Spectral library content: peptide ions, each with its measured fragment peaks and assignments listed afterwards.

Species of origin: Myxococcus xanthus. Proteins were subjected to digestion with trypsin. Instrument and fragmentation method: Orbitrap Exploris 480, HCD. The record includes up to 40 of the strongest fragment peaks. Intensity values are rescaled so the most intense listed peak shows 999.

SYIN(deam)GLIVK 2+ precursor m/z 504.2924
251.103;507 (b2),
258.146;41,
286.140;177 (internal-IN(deam)G),
288.204;362,
300.063;42,
317.194;50,
338.183;83,
359.266;76 (y3),
367.202;49,
371.230;85,
376.209;43,
399.225;251 (internal-IN(deam)GL),
403.231;59,
409.219;64,
446.237;69,
454.712;58,
470.303;50,
484.315;66,
498.292;127,
512.313;46,
517.273;321,
529.374;107 (y5),
537.280;96,
561.321;125,
630.360;100,
638.329;41,
644.400;916 (y6),
664.342;272,
666.321;340,
690.362;83,
701.398;51,
735.378;305,
739.473;51,
757.483;999 (y7),
779.391;101,
798.448;76,
811.398;64,
823.458;40,
837.430;165,
850.442;49
Posterior probability: 99%